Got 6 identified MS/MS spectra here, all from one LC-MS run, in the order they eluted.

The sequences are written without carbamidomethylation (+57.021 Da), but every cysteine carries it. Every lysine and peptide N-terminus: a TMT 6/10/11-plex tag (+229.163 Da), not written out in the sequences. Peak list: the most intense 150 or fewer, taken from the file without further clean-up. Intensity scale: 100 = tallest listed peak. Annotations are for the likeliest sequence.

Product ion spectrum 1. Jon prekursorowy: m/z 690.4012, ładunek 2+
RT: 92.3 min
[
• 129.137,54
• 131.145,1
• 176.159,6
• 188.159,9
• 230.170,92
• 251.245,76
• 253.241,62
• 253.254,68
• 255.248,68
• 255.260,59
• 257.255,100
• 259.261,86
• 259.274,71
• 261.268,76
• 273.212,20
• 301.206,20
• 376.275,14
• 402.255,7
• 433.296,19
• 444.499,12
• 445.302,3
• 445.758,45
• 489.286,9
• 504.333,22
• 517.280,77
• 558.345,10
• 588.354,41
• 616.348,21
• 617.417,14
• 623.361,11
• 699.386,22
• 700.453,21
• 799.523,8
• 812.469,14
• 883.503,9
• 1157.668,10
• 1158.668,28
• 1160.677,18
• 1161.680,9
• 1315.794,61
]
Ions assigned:
- 376.28: y1
- 433.30: y2
- 504.33: y3
- 617.42: y4
- 301.21: b1
- 402.26: b2
- 517.28: b3
- 616.35: b4
- 700.45: y5-64
- 799.52: y6-64
- 699.39: b5-64
- 812.47: b6-64
- 883.50: b7-64
- 273.21: a1
- 489.29: a3
- 588.35: a4
- 230.17: whole tag
- 129.14: tag reporter
- 131.15: tag reporter
Likeliest peptide: ATDVM(ox)LAGK (99%)
Calculated mass: 1378.7896 Da

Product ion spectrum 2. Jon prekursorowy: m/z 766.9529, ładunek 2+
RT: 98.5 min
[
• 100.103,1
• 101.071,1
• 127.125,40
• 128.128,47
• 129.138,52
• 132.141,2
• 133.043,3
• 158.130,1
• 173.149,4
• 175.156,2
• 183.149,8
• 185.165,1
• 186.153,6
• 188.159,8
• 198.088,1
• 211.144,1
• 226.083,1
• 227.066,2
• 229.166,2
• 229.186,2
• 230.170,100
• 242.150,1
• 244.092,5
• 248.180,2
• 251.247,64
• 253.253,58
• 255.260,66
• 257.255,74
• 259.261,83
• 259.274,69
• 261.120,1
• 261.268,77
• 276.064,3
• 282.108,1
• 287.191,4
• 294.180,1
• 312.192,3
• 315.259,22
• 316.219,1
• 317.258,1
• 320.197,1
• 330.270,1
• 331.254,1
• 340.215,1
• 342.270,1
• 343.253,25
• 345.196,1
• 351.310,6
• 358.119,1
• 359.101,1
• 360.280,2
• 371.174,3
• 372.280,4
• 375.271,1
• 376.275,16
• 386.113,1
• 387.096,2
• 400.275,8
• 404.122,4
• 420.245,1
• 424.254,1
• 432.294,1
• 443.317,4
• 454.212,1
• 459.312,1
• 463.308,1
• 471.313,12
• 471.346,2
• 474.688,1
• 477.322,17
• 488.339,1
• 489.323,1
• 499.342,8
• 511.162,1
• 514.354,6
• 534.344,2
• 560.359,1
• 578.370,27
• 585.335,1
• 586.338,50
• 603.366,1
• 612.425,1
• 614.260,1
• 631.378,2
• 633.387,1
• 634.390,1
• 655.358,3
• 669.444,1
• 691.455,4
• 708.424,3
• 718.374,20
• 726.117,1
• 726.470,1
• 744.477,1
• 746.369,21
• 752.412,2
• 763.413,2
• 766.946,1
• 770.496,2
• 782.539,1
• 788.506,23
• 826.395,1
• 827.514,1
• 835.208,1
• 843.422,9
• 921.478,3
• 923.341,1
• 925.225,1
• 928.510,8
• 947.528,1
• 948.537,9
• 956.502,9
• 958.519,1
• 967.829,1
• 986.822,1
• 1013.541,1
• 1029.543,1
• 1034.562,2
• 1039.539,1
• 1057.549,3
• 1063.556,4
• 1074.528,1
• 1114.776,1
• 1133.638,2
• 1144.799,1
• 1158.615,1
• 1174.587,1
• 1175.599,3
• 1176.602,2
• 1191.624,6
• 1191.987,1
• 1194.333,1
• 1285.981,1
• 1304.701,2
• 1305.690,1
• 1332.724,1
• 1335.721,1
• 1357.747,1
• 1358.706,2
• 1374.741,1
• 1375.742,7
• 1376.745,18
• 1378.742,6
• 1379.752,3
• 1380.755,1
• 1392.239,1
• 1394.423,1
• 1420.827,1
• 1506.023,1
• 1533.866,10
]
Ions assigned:
- 376.28: y1
- 463.31: y2
- 763.41: y5
- 921.48: y7
- 1034.56: y8
- 1133.64: y9
- 287.19: b1
- 400.28: b2
- 499.34: b3
- 612.43: b4
- 669.44: b5
- 770.50: b6
- 827.51: b7
- 372.28: a2
- 471.35: a3
- 230.17: whole tag
- 127.13: tag reporter
- 128.13: tag reporter
- 129.14: tag reporter
Likeliest peptide: GIVIGTGENSK (90%)
Calculated mass: 1531.8976 Da

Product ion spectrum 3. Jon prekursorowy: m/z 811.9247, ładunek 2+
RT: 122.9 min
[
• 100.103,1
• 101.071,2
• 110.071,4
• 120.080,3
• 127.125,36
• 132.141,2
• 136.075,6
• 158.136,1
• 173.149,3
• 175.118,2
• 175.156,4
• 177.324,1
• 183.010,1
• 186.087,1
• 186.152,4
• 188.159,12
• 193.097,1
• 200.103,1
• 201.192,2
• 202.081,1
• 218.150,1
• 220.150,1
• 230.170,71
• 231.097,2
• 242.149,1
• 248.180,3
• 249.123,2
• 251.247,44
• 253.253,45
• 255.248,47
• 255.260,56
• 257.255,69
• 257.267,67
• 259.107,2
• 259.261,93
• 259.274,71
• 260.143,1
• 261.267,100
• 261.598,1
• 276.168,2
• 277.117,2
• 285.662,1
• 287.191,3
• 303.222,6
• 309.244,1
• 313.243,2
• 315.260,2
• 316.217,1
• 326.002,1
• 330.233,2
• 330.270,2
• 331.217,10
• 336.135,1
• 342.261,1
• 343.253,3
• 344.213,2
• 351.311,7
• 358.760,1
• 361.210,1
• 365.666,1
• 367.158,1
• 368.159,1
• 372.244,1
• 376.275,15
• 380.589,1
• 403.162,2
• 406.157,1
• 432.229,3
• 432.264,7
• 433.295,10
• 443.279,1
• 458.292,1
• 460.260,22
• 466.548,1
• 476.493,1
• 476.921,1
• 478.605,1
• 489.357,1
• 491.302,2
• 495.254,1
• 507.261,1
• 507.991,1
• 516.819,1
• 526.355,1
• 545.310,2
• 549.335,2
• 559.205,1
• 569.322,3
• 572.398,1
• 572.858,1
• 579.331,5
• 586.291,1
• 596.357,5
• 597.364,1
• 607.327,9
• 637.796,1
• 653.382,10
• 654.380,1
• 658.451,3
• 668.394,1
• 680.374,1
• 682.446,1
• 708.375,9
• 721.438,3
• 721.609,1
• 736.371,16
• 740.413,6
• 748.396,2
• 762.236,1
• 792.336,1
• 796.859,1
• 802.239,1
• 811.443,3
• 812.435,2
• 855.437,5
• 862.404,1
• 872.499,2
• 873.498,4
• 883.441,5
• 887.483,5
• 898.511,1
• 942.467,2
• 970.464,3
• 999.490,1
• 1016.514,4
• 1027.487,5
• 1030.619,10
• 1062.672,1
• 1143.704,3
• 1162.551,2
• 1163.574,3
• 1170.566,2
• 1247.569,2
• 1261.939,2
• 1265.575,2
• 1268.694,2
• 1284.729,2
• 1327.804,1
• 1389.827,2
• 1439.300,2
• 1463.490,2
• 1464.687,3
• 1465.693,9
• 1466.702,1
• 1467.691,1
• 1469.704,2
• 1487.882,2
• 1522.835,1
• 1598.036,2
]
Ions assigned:
- 376.28: y1
- 433.30: y2
- 596.36: y3
- 653.38: y4
- 740.41: y5
- 887.48: y6
- 1016.51: y7
- 1163.57: y8
- 331.22: b1
- 460.26: b2
- 607.33: b3
- 736.37: b4
- 883.44: b5
- 970.46: b6
- 1027.49: b7
- 1247.57: b9
- 999.49: y7-17
- 303.22: a1
- 432.26: a2
- 579.33: a3
- 708.38: a4
- 855.44: a5
- 120.08: imm F
- 136.08: imm Y
- 230.17: whole tag
- 127.13: tag reporter
- 597.36: y3+i
- 654.38: y4+i
Likeliest peptide: TEFEFSGYGK (99%)
Calculated mass: 1621.8394 Da

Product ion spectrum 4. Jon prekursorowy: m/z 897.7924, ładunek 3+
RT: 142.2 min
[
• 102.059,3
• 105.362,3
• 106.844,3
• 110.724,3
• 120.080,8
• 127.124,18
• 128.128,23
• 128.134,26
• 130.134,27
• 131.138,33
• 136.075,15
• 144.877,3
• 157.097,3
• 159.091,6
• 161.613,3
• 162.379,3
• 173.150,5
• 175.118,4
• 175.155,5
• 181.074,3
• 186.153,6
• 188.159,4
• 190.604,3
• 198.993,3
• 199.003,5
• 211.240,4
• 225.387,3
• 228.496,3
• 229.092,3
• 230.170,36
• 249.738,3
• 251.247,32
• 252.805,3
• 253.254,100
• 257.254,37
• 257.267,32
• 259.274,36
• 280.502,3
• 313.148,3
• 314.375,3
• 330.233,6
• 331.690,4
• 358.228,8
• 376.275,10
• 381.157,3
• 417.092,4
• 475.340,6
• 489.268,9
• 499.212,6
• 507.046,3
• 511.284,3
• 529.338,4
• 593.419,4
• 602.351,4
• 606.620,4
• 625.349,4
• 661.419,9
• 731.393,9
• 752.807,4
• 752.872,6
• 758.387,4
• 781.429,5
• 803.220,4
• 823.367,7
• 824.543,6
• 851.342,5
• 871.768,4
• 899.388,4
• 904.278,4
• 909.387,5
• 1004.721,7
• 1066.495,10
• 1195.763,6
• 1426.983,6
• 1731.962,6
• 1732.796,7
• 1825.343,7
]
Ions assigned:
- 376.28: y1
- 475.34: y2
- 661.42: y3
- 358.23: b1
- 489.27: b2
- 602.35: b3
- 731.39: b4
- 1066.50: b7
- 330.23: a1
- 120.08: imm F
- 136.08: imm Y
- 159.09: imm W
- 230.17: whole tag
- 127.12: tag reporter
- 128.13: tag reporter
- 128.13: tag reporter
- 130.13: tag reporter
- 131.14: tag reporter
Likeliest peptide: QMLEYDGFYRPSDQAWVK (90%)
Calculated mass: 2690.3569 Da

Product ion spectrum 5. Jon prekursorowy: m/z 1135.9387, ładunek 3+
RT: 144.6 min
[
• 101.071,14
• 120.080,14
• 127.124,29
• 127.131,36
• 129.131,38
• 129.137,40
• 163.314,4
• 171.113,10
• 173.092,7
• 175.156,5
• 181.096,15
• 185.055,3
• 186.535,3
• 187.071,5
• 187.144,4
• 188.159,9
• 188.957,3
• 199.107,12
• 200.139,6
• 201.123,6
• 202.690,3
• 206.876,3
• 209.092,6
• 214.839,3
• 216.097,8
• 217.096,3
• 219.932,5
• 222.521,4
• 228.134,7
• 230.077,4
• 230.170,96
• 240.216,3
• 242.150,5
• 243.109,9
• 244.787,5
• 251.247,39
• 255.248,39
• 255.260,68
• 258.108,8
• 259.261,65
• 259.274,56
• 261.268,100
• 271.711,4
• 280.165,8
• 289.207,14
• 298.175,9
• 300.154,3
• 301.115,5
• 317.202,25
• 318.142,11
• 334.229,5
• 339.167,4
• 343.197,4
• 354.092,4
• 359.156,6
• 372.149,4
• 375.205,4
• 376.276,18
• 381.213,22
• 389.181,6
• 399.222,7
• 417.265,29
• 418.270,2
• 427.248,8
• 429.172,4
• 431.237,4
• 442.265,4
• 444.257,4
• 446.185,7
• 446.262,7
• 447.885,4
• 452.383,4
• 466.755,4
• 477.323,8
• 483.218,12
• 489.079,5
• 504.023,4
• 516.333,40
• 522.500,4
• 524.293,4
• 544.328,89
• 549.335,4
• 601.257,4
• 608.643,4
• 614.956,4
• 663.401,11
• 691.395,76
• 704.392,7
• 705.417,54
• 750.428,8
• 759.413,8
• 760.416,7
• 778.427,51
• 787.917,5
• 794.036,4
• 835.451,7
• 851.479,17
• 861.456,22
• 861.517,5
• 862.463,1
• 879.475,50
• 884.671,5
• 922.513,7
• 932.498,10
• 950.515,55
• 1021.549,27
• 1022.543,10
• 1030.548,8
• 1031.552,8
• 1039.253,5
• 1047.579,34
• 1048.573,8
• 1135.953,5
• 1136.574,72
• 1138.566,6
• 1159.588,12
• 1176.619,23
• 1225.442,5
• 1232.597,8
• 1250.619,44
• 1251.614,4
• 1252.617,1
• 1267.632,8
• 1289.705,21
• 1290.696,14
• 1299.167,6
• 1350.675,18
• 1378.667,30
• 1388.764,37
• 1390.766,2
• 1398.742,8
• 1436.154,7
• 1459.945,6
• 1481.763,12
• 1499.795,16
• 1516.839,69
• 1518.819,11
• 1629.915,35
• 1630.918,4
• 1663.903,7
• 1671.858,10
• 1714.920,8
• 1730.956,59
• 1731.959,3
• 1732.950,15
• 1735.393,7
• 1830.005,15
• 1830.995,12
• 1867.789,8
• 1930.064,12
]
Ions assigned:
- 376.28: y1
- 477.32: y2
- 705.42: y4
- 861.52: y5
- 1047.58: y7
- 524.29: y7(2+)
- 1176.62: y8
- 1289.71: y9
- 1388.76: y10
- 1516.84: y11
- 1629.92: y12
- 1730.96: y13
- 317.20: b1
- 544.33: b3
- 691.40: b4
- 778.43: b5
- 879.48: b6
- 950.52: b7
- 1021.55: b8
- 1250.62: b10
- 1378.67: b11
- 1030.55: y7-17
- 1159.59: y8-17
- 1499.80: y11-17
- 427.25: b2-18
- 861.46: b6-18
- 932.50: b7-18
- 1232.60: b10-18
- 289.21: a1
- 417.27: a2
- 516.33: a3
- 663.40: a4
- 750.43: a5
- 851.48: a6
- 922.51: a7
- 1350.68: a11
- 171.11: PT-28 internal
- 173.09: TA internal
- 181.10: PT-18 internal
- 187.07: AD internal
- 199.11: PT internal
- 200.14: QV-28 internal
- 201.12: TV internal
- 228.13: QV internal
- 230.08: DN internal
- 242.15: IQ internal
- 243.11: NQ internal
- 258.11: AAD internal
- 280.17: PTV-18 internal
- 298.18: PTV internal
- 300.15: LEG internal
- 301.12: ADN internal
- 343.20: TIQ internal
- 359.16: TAAD internal
- 372.15: AADN internal
- 375.21: QVF internal
- 399.22: PTVT internal
- 429.17: ADNQ internal
- 442.27: VTIQ internal
- 101.07: imm Q
- 120.08: imm F
- 230.17: whole tag
- 127.12: tag reporter
- 127.13: tag reporter
- 129.13: tag reporter
- 129.14: tag reporter
- 418.27: a2+i
- 862.46: b6-18+i
- 1031.55: y7-17+i
- 1251.61: b10+i
- 1252.62: b10+2i
- 1630.92: y12+i
- 1731.96: y13+i
Likeliest peptide: SQVFSTAADNQPTVTIQVLEGERPMTK (99%)
Calculated mass: 3404.8016 Da

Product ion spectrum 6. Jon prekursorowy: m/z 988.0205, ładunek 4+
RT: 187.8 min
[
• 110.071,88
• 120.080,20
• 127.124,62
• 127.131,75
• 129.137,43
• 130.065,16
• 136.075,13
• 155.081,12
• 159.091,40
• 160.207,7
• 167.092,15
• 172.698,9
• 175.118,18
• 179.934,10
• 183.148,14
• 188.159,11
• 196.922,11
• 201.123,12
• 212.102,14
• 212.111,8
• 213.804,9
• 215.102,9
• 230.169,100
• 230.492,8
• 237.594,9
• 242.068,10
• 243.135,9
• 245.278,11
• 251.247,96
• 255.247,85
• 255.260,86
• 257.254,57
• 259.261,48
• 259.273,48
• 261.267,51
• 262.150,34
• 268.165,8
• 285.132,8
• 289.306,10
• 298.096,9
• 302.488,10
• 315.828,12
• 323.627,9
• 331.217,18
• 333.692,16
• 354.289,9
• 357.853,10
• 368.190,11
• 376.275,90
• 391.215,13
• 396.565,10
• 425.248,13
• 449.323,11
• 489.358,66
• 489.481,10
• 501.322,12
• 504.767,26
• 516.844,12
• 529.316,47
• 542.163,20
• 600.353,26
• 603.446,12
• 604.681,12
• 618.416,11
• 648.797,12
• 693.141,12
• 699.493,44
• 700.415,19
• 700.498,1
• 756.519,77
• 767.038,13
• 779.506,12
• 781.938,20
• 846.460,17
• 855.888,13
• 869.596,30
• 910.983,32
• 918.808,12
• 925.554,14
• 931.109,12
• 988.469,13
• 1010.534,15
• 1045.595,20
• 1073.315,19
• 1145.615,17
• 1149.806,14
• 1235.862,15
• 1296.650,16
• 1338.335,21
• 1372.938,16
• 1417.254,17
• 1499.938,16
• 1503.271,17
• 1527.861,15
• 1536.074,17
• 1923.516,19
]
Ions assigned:
- 376.28: y1
- 489.36: y2
- 699.49: y4
- 756.52: y5
- 869.60: y6
- 600.35: b7(2+)
- 700.42: b9(2+)
- 781.94: b10(2+)
- 846.46: b11(2+)
- 910.98: b12(2+)
- 331.22: a1
- 268.17: LGP internal
- 542.16: HCED internal
- 110.07: imm H
- 120.08: imm F
- 136.08: imm Y
- 159.09: imm W
- 230.17: whole tag
- 127.12: tag reporter
- 127.13: tag reporter
- 129.14: tag reporter
- 700.50: y4+i
Likeliest peptide: EGKPTLDSLYEEWFHCEDLGSQLGPIIK (90%)
Calculated mass: 3948.0588 Da

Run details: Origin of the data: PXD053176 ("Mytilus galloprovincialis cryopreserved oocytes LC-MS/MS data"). Source species: Mytilus galloprovincialis. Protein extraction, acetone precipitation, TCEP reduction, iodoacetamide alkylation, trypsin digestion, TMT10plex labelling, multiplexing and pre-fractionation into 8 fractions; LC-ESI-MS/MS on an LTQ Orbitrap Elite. Sample details: material: oocytes; multiplexed conditions: seawater control, DMSO 1.5 M, ethylene glycol 1.5 M, each cryoprotectant with flash freezing or monitored slow freezing; fraction: 5. Digestion: trypsin. Analysis was carried out on LTQ Orbitrap Elite.